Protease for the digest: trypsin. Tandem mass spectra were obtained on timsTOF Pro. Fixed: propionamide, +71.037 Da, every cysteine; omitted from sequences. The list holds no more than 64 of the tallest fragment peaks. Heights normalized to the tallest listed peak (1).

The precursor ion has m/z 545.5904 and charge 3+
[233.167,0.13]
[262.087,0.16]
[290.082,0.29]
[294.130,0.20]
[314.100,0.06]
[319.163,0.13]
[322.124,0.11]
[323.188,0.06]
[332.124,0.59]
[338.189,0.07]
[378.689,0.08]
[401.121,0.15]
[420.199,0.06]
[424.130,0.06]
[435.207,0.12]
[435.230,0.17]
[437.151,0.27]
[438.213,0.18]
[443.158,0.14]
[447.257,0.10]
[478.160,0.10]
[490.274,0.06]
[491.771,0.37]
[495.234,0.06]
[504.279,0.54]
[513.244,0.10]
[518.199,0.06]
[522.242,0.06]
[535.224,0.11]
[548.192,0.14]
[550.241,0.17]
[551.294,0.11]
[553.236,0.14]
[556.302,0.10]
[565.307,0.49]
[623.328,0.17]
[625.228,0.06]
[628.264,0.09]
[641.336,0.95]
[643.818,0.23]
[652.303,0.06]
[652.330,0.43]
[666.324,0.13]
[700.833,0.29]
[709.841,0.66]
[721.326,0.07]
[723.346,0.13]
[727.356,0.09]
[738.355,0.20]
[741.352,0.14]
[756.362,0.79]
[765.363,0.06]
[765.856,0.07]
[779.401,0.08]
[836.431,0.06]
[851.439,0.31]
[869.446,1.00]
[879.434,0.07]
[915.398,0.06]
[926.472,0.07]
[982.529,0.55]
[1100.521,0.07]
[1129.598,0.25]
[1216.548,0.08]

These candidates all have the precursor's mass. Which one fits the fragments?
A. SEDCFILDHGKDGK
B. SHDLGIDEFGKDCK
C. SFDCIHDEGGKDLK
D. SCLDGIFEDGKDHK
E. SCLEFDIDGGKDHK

SEDCFILDHGKDGK, option A. Matched b and y ions stand at 14 for A, 1 for B, 2 for C, 1 for D and 6 for E.

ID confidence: 0.99
Peak annotations: int DC-CO (262.087); int DC (290.082); int CF-CO (294.130); b3-H2O (314.100); y3 (319.163); int CF (322.124); y7(2+) (378.689); int CFI (435.207); y8(2+) (435.230); int DCF (437.151); int DHGK (438.213); y4 (447.257); y9(2+) (491.771); y5 (504.279); y10-H2O(2+) (556.302); y10(2+) (565.307); y6-H2O (623.328); y6 (641.336); y11-NH3(2+) (643.818); y11(2+) (652.330); y12-H2O(2+) (700.833); y12(2+) (709.841); y7-H2O (738.355); y7 (756.362); y13-H2O(2+) (765.363); y13-NH3(2+) (765.856); y8-H2O (851.439); y8 (869.446); y9 (982.529); y10 (1129.598)